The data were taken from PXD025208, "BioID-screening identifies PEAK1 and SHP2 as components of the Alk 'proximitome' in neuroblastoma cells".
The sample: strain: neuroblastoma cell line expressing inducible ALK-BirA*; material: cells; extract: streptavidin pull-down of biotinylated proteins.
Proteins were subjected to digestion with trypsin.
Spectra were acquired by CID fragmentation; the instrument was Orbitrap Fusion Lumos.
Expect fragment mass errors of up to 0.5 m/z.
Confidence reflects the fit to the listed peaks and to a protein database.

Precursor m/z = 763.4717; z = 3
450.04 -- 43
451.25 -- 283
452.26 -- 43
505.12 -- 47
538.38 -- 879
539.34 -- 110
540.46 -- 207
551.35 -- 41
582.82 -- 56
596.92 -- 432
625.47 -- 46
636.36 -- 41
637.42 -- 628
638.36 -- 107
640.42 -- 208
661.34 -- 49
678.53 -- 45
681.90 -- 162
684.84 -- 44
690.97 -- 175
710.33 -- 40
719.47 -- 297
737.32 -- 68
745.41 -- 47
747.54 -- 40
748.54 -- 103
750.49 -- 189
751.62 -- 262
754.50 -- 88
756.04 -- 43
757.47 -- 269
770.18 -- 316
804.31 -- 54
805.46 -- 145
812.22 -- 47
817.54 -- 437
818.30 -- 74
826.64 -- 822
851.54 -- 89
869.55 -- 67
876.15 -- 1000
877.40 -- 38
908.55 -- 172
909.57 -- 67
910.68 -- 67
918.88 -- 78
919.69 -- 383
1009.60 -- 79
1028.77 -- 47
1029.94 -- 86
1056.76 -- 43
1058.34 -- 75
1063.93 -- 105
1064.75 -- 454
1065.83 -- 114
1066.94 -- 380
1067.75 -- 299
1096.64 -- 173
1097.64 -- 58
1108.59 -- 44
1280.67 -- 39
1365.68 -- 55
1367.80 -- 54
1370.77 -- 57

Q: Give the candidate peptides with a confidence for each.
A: (tmtpro)-K(tmtpro)SPSAISTGTLVSK(tmtpro) - secure

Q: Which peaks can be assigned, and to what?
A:
451.25 y1
452.26 y1 M+1
538.38 y2
539.34 y2 M+1
540.46 b5++ or y8-NH3++
596.92 b6++
637.42 y3
638.36 y3 M+1
640.42 b7++
681.90 b8-H2O++
690.97 b8++
719.47 b9++
750.49 y4
757.47 parent-H2O+++
770.18 b10++
817.54 b11-H2O++
826.64 b11++
851.54 y5
876.15 b12++
908.55 y6
909.57 y6 M+1
910.68 b13-H2O++
919.69 b13++
1009.60 y7
1096.64 y8
1097.64 y8 M+1
1280.67 y10
1367.80 y11

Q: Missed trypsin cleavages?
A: 1: after K1.

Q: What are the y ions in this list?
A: y1, y2, y3, y4, y5, y6, y7, y8, y10 and y11.

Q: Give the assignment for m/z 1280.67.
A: It is y10 at m/z 1280.67: the last 10 residues (AISTGTLVSK), charge 1+.

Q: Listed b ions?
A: b6, b7, b8, b9, b10, b11, b12 and b13.